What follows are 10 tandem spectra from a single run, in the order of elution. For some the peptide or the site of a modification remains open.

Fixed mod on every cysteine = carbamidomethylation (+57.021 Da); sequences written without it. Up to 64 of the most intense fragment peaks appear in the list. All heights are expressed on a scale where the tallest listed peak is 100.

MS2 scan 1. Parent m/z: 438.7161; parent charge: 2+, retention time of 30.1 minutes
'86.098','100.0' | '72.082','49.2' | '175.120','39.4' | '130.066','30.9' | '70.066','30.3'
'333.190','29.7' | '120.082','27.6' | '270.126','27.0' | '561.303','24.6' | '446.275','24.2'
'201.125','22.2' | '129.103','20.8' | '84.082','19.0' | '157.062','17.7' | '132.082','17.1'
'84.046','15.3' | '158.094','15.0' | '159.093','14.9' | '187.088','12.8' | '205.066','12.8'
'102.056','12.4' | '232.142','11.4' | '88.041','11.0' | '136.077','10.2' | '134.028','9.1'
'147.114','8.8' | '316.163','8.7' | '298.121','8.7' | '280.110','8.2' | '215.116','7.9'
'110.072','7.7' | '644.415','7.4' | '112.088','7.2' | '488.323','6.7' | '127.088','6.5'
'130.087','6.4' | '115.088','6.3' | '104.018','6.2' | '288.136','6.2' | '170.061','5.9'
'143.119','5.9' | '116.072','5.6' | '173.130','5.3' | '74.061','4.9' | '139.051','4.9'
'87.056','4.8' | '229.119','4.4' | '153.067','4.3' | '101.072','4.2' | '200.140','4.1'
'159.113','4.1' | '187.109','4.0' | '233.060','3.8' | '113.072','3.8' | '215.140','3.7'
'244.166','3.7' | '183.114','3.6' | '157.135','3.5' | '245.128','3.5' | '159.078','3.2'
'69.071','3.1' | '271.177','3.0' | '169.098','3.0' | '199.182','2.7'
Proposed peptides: {"WEDLASR": "60%"}
Annotation: 175.120 (y1) | 333.190 (y3) | 446.275 (y4) | 561.303 (y5) | 158.094 (y1-NH3) | 245.128 (y2-NH3) | 316.163 (y3-NH3) | 298.121 (b2-H2O) | 288.136 (a2) | 84.046 (Imm-E-H2O) | 86.098 (Imm-L/I) | 88.041 (Imm-D) | 102.056 (Imm-E) | 112.088 (Imm-R-NH3) | 159.093 (Imm-W)

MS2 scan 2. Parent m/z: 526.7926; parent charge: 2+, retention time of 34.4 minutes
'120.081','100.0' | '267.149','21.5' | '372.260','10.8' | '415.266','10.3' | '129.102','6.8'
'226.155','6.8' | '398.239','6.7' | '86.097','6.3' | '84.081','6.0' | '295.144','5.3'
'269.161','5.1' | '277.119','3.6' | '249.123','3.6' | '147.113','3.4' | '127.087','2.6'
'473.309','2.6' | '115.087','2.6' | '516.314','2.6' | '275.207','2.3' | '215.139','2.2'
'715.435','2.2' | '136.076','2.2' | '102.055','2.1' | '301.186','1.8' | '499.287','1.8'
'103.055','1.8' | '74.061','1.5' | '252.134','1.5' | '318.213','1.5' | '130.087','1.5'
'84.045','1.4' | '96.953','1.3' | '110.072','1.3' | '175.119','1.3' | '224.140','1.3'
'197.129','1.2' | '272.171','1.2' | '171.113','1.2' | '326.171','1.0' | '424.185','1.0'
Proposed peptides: unidentified

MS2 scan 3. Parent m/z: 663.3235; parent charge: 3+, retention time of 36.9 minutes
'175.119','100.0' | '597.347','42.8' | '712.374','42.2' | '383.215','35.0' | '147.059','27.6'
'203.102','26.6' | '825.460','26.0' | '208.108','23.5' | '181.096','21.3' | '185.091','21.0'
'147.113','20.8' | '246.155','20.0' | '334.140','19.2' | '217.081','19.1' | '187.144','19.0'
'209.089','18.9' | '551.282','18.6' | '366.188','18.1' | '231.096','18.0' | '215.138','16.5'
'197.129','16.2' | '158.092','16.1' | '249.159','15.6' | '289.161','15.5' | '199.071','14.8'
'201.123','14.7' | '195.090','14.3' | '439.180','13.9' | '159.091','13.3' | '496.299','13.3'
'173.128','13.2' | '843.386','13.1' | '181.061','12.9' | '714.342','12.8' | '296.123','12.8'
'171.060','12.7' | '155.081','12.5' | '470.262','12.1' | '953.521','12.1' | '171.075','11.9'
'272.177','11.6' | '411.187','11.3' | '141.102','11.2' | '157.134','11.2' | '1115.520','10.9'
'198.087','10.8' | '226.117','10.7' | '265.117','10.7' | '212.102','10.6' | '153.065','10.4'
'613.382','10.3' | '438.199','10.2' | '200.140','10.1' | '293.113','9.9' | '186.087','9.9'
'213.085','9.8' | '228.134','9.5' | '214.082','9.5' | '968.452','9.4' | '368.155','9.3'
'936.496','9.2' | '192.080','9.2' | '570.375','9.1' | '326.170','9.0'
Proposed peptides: no peptide assigned

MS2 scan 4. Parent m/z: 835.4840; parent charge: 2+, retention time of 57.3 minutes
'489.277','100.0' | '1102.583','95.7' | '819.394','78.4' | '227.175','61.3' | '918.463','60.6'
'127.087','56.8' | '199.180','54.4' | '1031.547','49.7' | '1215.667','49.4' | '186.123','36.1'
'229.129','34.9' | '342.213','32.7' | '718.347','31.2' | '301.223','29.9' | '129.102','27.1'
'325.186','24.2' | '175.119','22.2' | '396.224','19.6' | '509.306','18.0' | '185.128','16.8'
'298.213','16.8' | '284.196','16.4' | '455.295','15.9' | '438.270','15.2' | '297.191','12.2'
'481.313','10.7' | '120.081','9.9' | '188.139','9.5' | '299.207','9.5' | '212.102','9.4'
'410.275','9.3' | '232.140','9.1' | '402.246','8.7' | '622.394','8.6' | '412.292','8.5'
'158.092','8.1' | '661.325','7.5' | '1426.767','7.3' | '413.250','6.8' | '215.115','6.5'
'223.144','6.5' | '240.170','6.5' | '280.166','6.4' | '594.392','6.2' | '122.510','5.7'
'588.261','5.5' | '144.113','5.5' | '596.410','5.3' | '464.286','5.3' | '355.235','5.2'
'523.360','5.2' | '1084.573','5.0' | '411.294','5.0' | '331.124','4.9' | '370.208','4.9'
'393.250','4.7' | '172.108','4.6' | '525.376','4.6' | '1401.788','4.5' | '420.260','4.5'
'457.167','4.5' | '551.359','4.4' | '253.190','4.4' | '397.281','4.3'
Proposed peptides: {"LRGKVALITGGDSGIGR": "85%"}
Elemental formula: C71H128N24O22
Backbone bonds with an ion: 8 of 16
Annotation: 175.119 (y1) | 232.140 (y2) | 402.246 (y4) | 489.277 (y5) | 661.325 (y7) | 718.347 (y8) | 819.394 (y9) | 1215.667 (y13) | 158.092 (y1-NH3) | 215.115 (y2-NH3) | 284.196 (internal-VAL) | 298.213 (internal-ALI) | 299.207 (internal-KVA) | 331.124 (internal-TGGD) | 397.281 (internal-VALI) | 412.292 (internal-KVAL)

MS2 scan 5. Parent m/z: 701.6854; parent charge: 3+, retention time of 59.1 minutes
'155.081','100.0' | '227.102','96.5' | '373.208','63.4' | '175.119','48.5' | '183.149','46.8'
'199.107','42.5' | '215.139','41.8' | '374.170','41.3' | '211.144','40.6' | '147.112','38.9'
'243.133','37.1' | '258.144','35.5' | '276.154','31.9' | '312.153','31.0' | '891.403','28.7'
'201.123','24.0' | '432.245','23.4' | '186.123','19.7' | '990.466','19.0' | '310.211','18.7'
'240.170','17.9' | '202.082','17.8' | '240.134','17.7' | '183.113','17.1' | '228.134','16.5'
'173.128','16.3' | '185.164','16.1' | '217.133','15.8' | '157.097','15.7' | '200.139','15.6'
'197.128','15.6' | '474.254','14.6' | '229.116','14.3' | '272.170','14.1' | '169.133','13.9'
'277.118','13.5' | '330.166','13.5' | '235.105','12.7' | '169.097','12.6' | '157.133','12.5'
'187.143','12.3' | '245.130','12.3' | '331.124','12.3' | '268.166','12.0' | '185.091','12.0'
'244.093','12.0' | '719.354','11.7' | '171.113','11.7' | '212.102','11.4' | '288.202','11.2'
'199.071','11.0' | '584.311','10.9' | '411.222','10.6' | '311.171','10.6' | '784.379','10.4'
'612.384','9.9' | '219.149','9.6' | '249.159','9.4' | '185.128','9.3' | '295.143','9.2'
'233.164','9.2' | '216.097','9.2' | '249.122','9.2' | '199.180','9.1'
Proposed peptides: {"GPIYSNEFGKFFEITPEK": "80%"}
Annotation: 147.112 (y1) | 276.154 (y2) | 373.208 (y3) | 474.254 (y4) | 155.081 (b2) | 268.166 (b3) | 258.144 (y2-H2O) | 229.116 (y4-NH3 2+) | 240.170 (a3) | 331.124 (internal-SNE)

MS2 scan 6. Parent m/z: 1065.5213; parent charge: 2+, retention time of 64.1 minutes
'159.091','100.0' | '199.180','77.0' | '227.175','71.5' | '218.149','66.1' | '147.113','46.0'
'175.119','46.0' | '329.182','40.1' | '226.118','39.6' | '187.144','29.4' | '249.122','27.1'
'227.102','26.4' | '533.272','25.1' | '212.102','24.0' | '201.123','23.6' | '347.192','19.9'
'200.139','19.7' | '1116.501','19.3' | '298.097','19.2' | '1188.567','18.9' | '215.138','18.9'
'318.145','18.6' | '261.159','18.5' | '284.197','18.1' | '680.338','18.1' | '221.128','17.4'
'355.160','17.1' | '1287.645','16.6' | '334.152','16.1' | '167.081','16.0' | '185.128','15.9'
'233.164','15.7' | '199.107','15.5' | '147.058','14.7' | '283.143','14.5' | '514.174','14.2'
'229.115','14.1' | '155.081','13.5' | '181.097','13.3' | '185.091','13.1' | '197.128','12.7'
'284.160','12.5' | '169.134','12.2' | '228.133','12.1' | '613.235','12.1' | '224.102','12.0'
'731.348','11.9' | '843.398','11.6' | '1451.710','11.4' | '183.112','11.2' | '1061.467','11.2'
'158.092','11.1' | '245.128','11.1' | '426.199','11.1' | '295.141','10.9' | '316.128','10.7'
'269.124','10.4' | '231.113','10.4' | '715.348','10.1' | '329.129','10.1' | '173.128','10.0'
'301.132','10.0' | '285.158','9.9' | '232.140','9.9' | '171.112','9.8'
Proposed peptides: {"ILFTSLCHTDVYFWEAK": "95%"}
Elemental formula: C101H144N22O27S
Backbone bonds with an ion: 8 of 16
Annotation: 147.113 (y1) | 218.149 (y2) | 347.192 (y3) | 533.272 (y4) | 680.338 (y5) | 843.398 (y6) | 227.175 (b2) | 1188.567 (b10) | 1287.645 (b11) | 200.139 (y2-H2O) | 201.123 (y2-NH3) | 329.182 (y3-H2O) | 199.180 (a2) | 221.128 (internal-FT-CO) | 231.113 (internal-FT-H2O) | 233.164 (internal-LF-CO) | 249.122 (internal-FT) | 261.159 (internal-LF) | 298.097 (internal-CH) | 316.128 (internal-WE) | 334.152 (internal-FW) | 514.174 (internal-CHTD) | 159.091 (Imm-W)

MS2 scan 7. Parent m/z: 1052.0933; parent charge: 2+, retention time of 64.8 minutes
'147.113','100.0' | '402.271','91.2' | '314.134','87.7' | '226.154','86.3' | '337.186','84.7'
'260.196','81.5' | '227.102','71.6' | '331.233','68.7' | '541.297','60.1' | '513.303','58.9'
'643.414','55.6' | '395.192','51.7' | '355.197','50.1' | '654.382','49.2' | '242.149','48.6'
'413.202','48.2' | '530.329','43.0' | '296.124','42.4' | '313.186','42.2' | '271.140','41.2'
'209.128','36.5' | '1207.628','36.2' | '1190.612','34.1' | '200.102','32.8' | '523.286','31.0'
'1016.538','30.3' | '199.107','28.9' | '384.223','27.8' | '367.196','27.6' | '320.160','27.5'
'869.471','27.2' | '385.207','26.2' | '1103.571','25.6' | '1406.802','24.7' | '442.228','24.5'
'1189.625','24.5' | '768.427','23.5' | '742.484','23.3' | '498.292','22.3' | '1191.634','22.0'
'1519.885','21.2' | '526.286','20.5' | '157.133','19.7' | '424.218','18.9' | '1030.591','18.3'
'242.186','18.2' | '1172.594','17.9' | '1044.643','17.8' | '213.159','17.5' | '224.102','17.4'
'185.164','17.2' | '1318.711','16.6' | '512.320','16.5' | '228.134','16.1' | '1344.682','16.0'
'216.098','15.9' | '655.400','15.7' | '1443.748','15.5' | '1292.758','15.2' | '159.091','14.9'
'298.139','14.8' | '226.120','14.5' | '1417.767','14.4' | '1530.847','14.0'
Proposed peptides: no confident match

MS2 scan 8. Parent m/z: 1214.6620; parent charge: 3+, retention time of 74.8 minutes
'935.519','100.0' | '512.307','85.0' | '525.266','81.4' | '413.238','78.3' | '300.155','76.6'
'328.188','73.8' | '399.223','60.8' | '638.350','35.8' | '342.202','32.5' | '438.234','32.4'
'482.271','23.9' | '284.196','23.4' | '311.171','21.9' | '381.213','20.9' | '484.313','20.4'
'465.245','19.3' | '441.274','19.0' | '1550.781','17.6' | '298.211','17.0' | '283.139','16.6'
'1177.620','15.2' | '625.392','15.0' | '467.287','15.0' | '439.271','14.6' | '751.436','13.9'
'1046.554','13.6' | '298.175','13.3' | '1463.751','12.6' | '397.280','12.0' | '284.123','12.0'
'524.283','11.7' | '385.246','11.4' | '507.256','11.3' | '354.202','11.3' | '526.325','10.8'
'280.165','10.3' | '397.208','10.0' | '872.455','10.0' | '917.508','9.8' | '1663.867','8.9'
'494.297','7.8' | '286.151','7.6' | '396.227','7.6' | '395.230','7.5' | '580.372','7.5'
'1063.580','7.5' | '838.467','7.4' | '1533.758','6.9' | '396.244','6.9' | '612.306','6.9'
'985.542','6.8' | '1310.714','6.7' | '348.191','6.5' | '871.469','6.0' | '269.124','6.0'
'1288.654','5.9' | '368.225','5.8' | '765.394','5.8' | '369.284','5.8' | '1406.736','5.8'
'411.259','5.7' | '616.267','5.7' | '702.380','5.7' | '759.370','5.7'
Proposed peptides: {"VLDLALPVNRPGQLQSFLLSGSQNQQSILSGFSK": "90%"}
Elemental formula: C162H265N45O50
Backbone bonds with an ion: 10 of 33
Annotation: 381.213 (y3) | 438.234 (y4) | 525.266 (y5) | 638.350 (y6) | 751.436 (y7) | 838.467 (y8) | 328.188 (b3) | 441.274 (b4) | 512.307 (b5) | 625.392 (b6) | 507.256 (y5-H2O) | 494.297 (b5-H2O) | 484.313 (a5) | 283.139 (internal-PGQ) | 298.211 (internal-LAL) | 300.155 (internal-DLA) | 311.171 (internal-PVN) | 342.202 (internal-LDL) | 348.191 (internal-SFL) | 413.238 (internal-LDLA) | 524.283 (internal-PGQLQ)

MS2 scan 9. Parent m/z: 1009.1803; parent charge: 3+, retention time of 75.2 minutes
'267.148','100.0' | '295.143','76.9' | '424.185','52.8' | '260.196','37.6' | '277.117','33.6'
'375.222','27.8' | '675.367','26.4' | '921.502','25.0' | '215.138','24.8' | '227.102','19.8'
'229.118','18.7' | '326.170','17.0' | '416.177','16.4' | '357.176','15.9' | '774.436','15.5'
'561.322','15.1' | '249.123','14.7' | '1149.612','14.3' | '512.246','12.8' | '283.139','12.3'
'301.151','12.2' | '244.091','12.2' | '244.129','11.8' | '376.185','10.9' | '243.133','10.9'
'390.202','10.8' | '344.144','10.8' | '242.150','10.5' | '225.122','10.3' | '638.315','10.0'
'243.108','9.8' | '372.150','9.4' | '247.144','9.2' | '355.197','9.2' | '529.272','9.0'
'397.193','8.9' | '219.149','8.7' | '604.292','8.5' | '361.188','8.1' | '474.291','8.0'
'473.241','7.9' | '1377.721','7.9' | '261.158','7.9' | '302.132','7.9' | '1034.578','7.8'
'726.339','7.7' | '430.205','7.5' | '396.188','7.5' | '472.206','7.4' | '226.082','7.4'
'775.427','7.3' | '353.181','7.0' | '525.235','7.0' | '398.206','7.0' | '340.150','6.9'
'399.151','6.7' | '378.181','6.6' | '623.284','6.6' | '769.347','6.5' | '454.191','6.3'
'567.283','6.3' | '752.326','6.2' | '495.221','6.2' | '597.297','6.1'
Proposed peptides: none found

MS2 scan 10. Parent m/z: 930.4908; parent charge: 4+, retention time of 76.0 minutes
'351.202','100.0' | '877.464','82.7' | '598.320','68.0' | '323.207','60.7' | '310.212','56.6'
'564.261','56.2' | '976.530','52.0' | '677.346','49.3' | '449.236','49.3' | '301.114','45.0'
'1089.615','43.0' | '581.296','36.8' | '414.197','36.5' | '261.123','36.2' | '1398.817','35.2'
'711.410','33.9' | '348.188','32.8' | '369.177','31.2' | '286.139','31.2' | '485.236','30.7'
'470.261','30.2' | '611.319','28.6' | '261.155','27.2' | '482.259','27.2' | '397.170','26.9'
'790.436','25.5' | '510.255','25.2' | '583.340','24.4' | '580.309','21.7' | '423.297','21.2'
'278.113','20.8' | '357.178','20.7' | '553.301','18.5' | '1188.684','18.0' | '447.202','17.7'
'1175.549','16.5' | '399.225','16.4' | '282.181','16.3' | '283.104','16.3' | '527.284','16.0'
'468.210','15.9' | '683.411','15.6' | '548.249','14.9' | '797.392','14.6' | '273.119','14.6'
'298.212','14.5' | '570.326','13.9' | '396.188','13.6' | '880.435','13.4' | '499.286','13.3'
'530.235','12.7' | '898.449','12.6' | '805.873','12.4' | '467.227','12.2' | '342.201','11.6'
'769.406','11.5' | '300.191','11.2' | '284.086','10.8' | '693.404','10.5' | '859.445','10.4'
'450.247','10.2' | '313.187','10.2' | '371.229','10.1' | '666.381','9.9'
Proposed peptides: {"QGDLIAIPPGVPYWTYNYGNTPLVIVSLLDTSNK": "90%"}
Elemental formula: C173H264N40O51
Backbone bonds with an ion: 16 of 33
Annotation: 261.155 (y2) | 348.188 (y3) | 449.236 (y4) | 564.261 (y5) | 677.346 (y6) | 790.436 (y7) | 877.464 (y8) | 976.530 (y9) | 1089.615 (y10) | 1188.684 (y11) | 1398.817 (y13) | 301.114 (b3) | 414.197 (b4) | 527.284 (b5) | 598.320 (b6) | 711.410 (b7) | 859.445 (y8-H2O) | 283.104 (b3-H2O) | 284.086 (b3-NH3) | 396.188 (b4-H2O) | 397.170 (b4-NH3) | 510.255 (b5-NH3) | 580.309 (b6-H2O) | 581.296 (b6-NH3) | 273.119 (a3) | 499.286 (a5) | 570.326 (a6) | 683.411 (a7) | 261.123 (internal-PY) | 278.113 (internal-YN) | 282.181 (internal-AIP) | 286.139 (internal-GDL) | 298.212 (internal-LIA) | 300.191 (internal-IVS) | 310.212 (internal-PLV) | 342.201 (internal-DLI) | 351.202 (internal-PPGV) | 399.225 (internal-GDLI) | 423.297 (internal-PLVI) | 447.202 (internal-PYW) | 548.249 (internal-PYWT) | 611.319 (internal-PPGVPY)

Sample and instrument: The peptides result from digestion with trypsin. Acquired with HCD fragmentation.